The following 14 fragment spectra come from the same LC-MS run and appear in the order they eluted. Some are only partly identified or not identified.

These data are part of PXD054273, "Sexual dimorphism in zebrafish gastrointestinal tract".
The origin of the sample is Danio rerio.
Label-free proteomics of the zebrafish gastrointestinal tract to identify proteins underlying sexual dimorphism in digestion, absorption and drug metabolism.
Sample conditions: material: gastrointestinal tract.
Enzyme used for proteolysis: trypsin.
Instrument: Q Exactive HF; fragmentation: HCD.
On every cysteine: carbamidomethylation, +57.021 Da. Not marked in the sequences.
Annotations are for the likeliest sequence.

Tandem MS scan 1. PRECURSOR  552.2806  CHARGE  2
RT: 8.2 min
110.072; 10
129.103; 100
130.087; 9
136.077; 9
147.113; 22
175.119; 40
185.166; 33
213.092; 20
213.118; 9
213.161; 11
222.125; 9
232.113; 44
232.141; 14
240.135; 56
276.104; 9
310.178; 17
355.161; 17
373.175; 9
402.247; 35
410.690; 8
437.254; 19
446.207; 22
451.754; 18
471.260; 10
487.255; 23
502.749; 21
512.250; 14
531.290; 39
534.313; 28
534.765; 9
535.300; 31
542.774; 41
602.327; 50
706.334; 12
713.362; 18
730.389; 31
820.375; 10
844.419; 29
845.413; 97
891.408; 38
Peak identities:
y1: 175.12
y2: 232.14
b2-H2O: 240.14
b3-H2O: 355.16
b3: 373.18
y4: 402.25
y9²⁺: 487.26
y5: 531.29
prec-H2O²⁺: 542.77
y6: 602.33
y7-NH3: 713.36
y7: 730.39
y8: 845.41
Best match: EKDQAEGLGR at M+1
Match confidence: confident
Not ruled out: nothing close
From protein: Macrophage-capping protein (scin, Q1LYK7)
Residues: 347-356
Protein's organism: Danio rerio
Stretches of unproven order: G7-L8

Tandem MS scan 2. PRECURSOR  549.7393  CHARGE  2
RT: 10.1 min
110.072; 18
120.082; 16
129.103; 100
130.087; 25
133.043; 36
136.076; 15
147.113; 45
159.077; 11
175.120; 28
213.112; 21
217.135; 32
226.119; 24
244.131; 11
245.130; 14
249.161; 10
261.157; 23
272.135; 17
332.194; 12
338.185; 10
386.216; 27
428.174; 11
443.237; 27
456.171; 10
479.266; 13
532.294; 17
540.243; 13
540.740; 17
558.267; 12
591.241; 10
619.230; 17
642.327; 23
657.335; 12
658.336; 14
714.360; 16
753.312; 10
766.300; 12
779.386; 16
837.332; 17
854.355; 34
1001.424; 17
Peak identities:
F immonium: 120.08
y1-H2O: 129.10
y1-NH3: 130.09
C(cam) immonium: 133.04
y1: 147.11
a2: 217.14
b2: 245.13
prec-H2O²⁺: 540.74
y6: 753.31
y7-NH3: 837.33
y7: 854.36
y8: 1001.42
Best match: PFTCTQCGK
Match confidence: probable
Not ruled out: PFSCDKCGK (unlikely)
More than one sequence is compatible with the scan.
Precursor error: +0.6 ppm
Stretches of unproven order: C4-G8

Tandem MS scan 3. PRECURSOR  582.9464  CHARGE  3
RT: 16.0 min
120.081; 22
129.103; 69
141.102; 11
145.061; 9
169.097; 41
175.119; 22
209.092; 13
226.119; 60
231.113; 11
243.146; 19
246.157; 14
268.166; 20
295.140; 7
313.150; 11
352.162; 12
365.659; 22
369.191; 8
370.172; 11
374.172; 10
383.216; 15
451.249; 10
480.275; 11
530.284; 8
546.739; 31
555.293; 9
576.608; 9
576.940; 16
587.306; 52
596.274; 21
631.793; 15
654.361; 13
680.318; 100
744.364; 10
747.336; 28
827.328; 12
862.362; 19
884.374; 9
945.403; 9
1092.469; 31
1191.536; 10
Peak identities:
F immonium: 120.08
y1-H2O: 129.10
b2: 145.06
internal-GGK: 243.15
internal-GPL: 268.17
b4-NH3: 313.15
b5-H2O: 369.19
b5-NH3: 370.17
prec-H2O³⁺: 576.61
prec-NH3³⁺: 576.94
y13²⁺: 680.32
Best match: SGGKGTFYGDSGGPLMSK at M+1
Match confidence: possible
Not ruled out: KEEPAAEEDRSVEEK at M+1 (unlikely)
More than one sequence is compatible with the scan.

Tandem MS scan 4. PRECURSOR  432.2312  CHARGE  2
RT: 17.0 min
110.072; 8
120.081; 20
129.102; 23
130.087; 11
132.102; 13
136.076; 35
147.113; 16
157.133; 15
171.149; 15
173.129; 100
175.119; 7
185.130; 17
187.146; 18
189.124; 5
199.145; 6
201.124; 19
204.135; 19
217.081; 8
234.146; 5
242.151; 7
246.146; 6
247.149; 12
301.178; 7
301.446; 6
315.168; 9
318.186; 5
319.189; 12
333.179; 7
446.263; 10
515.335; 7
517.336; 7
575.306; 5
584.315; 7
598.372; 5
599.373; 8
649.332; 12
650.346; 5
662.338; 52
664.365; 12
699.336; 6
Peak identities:
y1-H2O: 129.10
y1-NH3: 130.09
y1: 147.11
a2: 173.13
b2: 201.12
y2: 204.14
internal-SE: 217.08
y3-H2O: 315.17
y3: 333.18
y4: 446.26
y5: 575.31
y6: 662.34
Best match: SLSELEGK at M+1
Match confidence: confident
Not ruled out: nothing close
From protein: Laminin subunit beta-1 isoform X1 (lamb2l, A0A8M9PDX2)
Residues: 1421-1428
Protein's organism: Danio rerio
Stretches of unproven order: S1-L2

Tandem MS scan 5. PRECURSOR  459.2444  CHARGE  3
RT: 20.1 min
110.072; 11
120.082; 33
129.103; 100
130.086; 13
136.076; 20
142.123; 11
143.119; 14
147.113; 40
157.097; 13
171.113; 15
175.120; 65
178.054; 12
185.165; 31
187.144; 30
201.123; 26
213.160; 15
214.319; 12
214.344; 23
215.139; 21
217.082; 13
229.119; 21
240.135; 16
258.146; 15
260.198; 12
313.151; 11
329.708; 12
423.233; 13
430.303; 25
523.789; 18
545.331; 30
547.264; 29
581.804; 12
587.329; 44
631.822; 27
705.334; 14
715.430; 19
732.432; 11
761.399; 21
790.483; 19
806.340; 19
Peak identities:
y1: 175.12
a2: 187.14
b2: 215.14
y8²⁺: 523.79
y4: 587.33
y10²⁺: 631.82
y5: 715.43
Best match: LTDTTEKPLW[Oxidation]R
Match confidence: possible
Not ruled out: LTDTTEKP[Oxidation]LWR (unlikely)
Localization is not certain.

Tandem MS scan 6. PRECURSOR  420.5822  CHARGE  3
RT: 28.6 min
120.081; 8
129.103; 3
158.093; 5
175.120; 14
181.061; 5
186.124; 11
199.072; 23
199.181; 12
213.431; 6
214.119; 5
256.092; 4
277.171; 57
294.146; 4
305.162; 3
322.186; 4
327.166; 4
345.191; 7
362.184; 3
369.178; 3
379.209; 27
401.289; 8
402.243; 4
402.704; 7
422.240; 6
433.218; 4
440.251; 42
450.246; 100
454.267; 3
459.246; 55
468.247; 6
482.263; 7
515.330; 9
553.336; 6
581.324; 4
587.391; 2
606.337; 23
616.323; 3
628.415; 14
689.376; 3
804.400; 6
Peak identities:
y1-NH3: 158.09
y1: 175.12
b2: 186.12
y3: 401.29
b5-NH3: 440.25
y5: 587.39
Best match: KGLGTTDSVLIR
Match confidence: possible
Not ruled out: nothing close

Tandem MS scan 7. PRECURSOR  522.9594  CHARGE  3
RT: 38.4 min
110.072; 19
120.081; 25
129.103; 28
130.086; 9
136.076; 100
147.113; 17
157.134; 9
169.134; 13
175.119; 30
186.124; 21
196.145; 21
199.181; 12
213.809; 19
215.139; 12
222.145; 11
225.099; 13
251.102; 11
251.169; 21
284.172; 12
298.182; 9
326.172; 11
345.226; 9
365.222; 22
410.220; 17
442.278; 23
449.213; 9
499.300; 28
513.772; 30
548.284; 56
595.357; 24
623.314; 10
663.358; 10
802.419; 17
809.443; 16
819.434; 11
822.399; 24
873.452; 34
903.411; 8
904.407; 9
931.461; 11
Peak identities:
H immonium: 110.07
y1-H2O: 129.10
y1-NH3: 130.09
Y immonium: 136.08
y1: 147.11
y2: 284.17
y5²⁺: 298.18
internal-EVP: 326.17
b3: 449.21
b4: 548.28
y5: 595.36
b7: 873.45
Best match: RYEVPIDVP[Oxidation]VVHK
Match confidence: likely
Not ruled out: nothing close

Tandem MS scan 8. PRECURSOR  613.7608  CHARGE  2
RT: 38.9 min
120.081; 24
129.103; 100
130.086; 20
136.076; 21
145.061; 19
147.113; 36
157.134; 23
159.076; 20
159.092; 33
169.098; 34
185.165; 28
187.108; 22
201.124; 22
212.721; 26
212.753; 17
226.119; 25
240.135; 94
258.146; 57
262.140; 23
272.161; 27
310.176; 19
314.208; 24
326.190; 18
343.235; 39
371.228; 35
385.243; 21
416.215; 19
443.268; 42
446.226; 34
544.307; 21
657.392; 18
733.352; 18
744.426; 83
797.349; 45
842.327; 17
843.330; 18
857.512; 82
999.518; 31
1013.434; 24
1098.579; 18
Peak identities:
F immonium: 120.08
y1-H2O: 129.10
y1-NH3: 130.09
y1: 147.11
a2: 159.08
W immonium: 159.09
y2: 262.14
y4: 446.23
y7-CH4SO: 733.35
y7: 797.35
Best match: GEGWGFM[Oxidation]PSDK
Match confidence: likely
Not ruled out: nothing close

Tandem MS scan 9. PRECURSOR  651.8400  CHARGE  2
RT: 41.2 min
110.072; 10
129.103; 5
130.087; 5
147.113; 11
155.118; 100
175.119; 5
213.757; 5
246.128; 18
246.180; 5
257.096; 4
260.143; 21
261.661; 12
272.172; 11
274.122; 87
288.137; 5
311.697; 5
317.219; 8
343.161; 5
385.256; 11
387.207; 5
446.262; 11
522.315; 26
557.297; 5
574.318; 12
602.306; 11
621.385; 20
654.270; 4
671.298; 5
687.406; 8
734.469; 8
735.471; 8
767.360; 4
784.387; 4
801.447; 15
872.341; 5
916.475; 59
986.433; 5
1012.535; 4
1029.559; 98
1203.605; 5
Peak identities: none made
Best match: no confident match

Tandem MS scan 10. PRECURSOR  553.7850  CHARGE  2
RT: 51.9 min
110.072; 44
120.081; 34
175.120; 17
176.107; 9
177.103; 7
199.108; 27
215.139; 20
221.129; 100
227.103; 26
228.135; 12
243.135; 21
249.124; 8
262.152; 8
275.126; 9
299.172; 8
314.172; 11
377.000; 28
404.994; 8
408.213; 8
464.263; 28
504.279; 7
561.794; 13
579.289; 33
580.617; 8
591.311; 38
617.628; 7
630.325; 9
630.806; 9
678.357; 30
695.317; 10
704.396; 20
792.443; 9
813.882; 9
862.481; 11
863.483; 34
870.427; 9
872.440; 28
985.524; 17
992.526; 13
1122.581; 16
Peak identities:
H immonium: 110.07
b2: 228.14
b3: 299.17
y6: 695.32
Best match: LNALGVYGHY
Match confidence: possible
Not ruled out: nothing close

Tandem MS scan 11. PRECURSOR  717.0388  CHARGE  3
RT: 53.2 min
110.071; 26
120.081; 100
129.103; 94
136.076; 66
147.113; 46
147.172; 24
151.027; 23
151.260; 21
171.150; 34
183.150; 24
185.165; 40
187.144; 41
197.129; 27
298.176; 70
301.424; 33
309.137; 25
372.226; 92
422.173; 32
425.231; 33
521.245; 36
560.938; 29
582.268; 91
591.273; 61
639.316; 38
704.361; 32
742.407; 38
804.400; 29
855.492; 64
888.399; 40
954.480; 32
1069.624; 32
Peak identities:
H immonium: 110.07
F immonium: 120.08
y1-H2O: 129.10
y1: 147.11
y3: 372.23
b11-H2O²⁺: 582.27
b11²⁺: 591.27
b13²⁺: 704.36
y7: 742.41
b15²⁺: 804.40
y8: 855.49
y17²⁺: 954.48
y10: 1069.62
Best match: AAVTHSDHFNTLLEAGLPQK
Match confidence: probable
Not ruled out: nothing close
Precursor error: -0.8 ppm
From protein: Heterogeneous nuclear ribonucleoprotein Q (syncrip, Q6NUZ3)
Residues: 19-38
Protein's organism: Danio rerio
Stretches of unproven order: A1-V3, T4-N10, E14-A15, G16-L17, P18-Q19

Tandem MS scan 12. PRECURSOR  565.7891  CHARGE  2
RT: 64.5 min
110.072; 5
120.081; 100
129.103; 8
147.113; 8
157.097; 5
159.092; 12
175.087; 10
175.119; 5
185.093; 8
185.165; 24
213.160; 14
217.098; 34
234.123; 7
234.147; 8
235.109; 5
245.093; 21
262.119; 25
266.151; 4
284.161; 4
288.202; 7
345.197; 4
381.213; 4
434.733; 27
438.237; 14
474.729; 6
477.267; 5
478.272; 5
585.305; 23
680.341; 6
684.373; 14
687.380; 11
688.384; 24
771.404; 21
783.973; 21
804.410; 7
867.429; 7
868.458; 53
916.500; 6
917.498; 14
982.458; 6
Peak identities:
F immonium: 120.08
y1-H2O: 129.10
y1: 147.11
internal-PS-CO: 157.10
internal-PS: 185.09
internal-FS-H2O: 217.10
a2: 234.12
y2: 234.15
internal-FS: 235.11
b2-NH3: 245.09
b2: 262.12
internal-PSV-H2O: 266.15
internal-PSV: 284.16
y3: 381.21
y8²⁺: 434.73
y4: 438.24
y5: 585.31
y6: 684.37
y7: 771.40
y8: 868.46
Best match: FNPSVFGFSK at M+1
Match confidence: confident
Not ruled out: nothing close
From protein: Phospholipase B1, membrane-associated isoform X1 (plb1, A0AC58HRP9)
Residues: 751-760
Protein's organism: Danio rerio
Stretches of unproven order: F1-N2

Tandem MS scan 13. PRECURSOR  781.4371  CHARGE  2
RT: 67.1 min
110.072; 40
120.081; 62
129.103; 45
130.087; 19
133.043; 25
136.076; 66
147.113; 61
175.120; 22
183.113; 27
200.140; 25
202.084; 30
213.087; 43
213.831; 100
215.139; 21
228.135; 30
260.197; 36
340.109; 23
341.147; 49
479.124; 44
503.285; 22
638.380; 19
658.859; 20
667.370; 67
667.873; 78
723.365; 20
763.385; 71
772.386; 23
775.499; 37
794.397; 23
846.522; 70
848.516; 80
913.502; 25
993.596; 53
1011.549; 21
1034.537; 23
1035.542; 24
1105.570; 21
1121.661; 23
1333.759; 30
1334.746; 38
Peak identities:
F immonium: 120.08
y1-H2O: 129.10
y1-NH3: 130.09
y1: 147.11
a2: 200.14
b2: 228.14
y2: 260.20
internal-PDQ: 341.15
y12-NH3²⁺: 658.86
y12²⁺: 667.37
y12²⁺ iso1: 667.87
y7: 775.50
y8: 846.52
y9: 993.60
y10: 1121.66
y12: 1333.76
Best match: LNPDQFATTTVILK at M+1
Match confidence: confident
Not ruled out: nothing close
From protein: Cadherin-related family member 5 isoform X1 (cdhr5b, A0A8M6YYJ8)
Residues: 332-345
Protein's organism: Danio rerio
Stretches of unproven order: L1-N2, P3-D4, T8-I12

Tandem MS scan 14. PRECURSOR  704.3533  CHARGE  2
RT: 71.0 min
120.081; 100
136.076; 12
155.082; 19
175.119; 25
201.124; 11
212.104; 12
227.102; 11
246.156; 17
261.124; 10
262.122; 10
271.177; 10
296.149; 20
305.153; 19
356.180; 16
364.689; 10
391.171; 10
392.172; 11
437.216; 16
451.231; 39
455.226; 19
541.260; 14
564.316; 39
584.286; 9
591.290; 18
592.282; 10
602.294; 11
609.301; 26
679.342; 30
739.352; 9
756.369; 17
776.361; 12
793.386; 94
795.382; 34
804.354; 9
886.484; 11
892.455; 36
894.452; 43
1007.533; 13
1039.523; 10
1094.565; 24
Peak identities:
F immonium: 120.08
y1: 175.12
y2: 246.16
y6: 795.38
y7: 894.45
y8: 1007.53
y9: 1094.57
Best match: GAGGASIVTFWDAR
Match confidence: probable
Not ruled out: nothing close
Precursor error: -1.6 ppm
From protein: Alpha-amylase (amy2a, Q6P5J0)
Residues: 321-334
Protein's organism: Danio rerio
Stretches of unproven order: G1-A5, T9-D12